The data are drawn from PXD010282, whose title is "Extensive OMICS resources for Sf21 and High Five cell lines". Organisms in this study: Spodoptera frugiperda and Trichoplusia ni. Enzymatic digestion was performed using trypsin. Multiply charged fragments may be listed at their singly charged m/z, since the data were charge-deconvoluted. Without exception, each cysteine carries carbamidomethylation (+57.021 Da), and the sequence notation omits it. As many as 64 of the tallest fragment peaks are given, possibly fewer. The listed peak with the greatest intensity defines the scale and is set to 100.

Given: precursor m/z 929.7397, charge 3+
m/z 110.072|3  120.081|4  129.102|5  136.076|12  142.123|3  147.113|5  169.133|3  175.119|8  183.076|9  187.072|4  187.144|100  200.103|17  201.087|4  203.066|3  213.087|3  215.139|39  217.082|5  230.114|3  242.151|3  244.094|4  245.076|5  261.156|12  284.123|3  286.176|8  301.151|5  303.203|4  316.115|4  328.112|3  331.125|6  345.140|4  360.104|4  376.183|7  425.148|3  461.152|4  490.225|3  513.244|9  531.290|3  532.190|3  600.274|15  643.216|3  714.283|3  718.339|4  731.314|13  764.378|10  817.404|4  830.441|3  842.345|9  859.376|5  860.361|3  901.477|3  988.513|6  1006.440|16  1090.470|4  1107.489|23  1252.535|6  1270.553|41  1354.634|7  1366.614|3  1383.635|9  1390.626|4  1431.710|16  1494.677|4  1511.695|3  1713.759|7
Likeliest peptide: TIAQTDEDAESDQIYTFQMSHDNK - 0.99
Modified residues: none; Precursor mass error: -0.2 ppm; Share of listed intensity explained: 81%; Order not shown by the fragments: T1-I2, Q4-E10, S11-D12
Annotation: 110.072 is imm H | 120.081 is imm F | 129.102 is y1-H2O | 136.076 is imm Y | 147.113 is y1 | 183.076 is int AE-H2O | 187.072 is int DA | 187.144 is a2 | 200.103 is int AQ | 201.087 is int AE | 203.066 is int SD | 215.139 is b2 | 217.082 is int TD | 230.114 is int QT | 242.151 is int QI | 244.094 is int DQ | 245.076 is int DE | 261.156 is y2 | 286.176 is b3 | 301.151 is int AQT | 316.115 is int EDA | 331.125 is int SDQ | 345.140 is int QTD | 360.104 is int DED | 376.183 is y3 | 461.152 is int TDED | 513.244 is y4 | 600.274 is y5 | 714.283 is y6-NH3 | 731.314 is y6 | 842.345 is y7-NH3 | 859.376 is y7 | 1006.440 is y8 | 1090.470 is y9-NH3 | 1107.489 is y9 | 1252.535 is y10-H2O | 1270.553 is y10 | 1366.614 is y11-NH3 | 1383.635 is y11 | 1494.677 is y12-NH3 | 1511.695 is y12 | 1713.759 is y14